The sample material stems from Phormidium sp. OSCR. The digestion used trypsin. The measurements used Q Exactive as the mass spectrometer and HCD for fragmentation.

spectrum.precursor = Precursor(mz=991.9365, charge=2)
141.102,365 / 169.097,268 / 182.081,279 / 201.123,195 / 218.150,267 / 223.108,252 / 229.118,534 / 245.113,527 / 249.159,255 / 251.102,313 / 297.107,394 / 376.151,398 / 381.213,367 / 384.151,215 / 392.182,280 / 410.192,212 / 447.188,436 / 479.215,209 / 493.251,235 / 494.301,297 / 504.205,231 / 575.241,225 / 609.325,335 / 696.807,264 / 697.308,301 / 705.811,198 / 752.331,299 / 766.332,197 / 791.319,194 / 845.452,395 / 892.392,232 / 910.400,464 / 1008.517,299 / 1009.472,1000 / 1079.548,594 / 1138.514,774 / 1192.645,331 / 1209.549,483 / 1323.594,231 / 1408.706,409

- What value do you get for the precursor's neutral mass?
  The expression (m/z − 1.00728) × 2 evaluates to 1981.858 Da.

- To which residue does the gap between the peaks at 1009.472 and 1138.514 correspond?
  Taking the difference yields 129.042, in agreement with glutamate (E), residue mass 129.043.

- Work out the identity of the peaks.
  182.081 y1+; 201.123 internal LS; 223.108 internal SY-CO; 229.118 internal VE; 251.102 internal SY; 297.107 y2+; 392.182 y3-H2O+; 410.192 y3+; 447.188 b10-NH3++; 479.215 internal SYLD; 493.251 b5+; 696.807 b15-H2O++; 697.308 b15-NH3++; 705.811 b15++; 752.331 b8+; 892.392 b10-H2O+; 910.400 b10+; 1009.472 b11+; 1138.514 b12+; 1209.549 b13+; 1323.594 b14+

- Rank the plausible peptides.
  #1 ANHGLSGDSAVEANSYLDY (prob. 99%)